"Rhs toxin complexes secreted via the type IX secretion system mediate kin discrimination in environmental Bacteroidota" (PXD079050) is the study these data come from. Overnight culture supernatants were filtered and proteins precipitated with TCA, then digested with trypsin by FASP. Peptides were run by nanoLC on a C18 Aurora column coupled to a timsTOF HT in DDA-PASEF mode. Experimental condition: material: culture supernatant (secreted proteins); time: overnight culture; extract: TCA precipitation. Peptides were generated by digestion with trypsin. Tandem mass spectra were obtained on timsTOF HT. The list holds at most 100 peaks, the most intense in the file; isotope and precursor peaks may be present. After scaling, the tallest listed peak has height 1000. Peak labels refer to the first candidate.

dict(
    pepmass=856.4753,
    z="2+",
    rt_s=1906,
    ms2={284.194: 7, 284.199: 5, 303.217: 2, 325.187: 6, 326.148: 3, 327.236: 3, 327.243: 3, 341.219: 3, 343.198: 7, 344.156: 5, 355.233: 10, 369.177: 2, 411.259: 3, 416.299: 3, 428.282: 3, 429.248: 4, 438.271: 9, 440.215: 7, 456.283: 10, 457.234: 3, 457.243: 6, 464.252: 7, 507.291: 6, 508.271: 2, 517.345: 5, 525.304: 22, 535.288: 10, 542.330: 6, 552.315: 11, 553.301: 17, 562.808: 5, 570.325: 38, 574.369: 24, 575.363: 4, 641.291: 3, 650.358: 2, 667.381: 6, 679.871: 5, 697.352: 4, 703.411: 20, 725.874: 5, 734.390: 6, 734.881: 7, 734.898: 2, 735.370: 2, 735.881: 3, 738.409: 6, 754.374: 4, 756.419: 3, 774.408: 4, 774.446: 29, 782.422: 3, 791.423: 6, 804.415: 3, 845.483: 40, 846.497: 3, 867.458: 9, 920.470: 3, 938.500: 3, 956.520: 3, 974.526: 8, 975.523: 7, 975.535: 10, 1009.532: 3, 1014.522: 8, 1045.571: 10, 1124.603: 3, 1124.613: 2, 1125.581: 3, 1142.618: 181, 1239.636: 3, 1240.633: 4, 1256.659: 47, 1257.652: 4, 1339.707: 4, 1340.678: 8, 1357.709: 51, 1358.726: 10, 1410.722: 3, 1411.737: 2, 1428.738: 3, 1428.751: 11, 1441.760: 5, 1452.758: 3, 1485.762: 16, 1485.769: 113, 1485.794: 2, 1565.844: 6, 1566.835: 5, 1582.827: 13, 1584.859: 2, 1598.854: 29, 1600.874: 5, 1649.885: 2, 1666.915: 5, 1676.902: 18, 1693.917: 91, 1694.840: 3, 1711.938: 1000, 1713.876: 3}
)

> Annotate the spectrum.
y2 +RK 303.217
y3 +I 416.299
y4 +T 517.345
y5 +G 574.369
y6 +E 703.411
y7 +A 774.446
y8 +A 845.483
y9 +E 974.526
y10 +A 1045.571
y11 +P 1142.618
y12 +N 1256.659
y13 +T 1357.709
y14 +A 1428.751
y15 +G 1485.769
y16 +I 1598.854
b3 +LIG 284.199
b4 +A 355.233
b5 +T 456.283
b6 +N 570.325
b7 +P 667.381
b8 +A 738.409
b9 +E 867.458
b10 +A 938.500
b11 +A 1009.532
b16 1565.844
y9-H2O 956.520
y11-H2O 1124.603
y11-NH3 1125.581
y11-H2O 2+ 562.808
y12-NH3 1239.636
y13-H2O 1339.707
y13-NH3 1340.678
y14-H2O 1410.722
y15-H2O 2+ 734.390
y15-NH3 2+ 734.881
y16-NH3 2+ 791.423
b5-H2O 438.271
b6-H2O 552.315
b6-NH3 553.301
b7-NH3 650.358
b16-H2O 2+ 774.408
a6 542.330
p 1711.938
internal IGAT 343.198
internal GATN 344.156
internal PAEA 369.177
internal PAEAA 440.215
y15-H2O 2+ iso1 734.898
y9 iso1 975.523
y9 iso1 975.535
y12-NH3 iso1 1240.633
y12 iso1 1257.652
y14-H2O iso1 1411.737
b16 iso1 1566.835

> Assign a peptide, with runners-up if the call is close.
  LIGATNPAEAAEGTIRK, probability 99%

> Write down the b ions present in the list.
b3, b4, b5, b6, b7, b8, b9, b10, b11 and b16.

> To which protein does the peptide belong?
Nucleoside diphosphate kinase (ndk, A0A3M7TFE8), residues 88 to 104.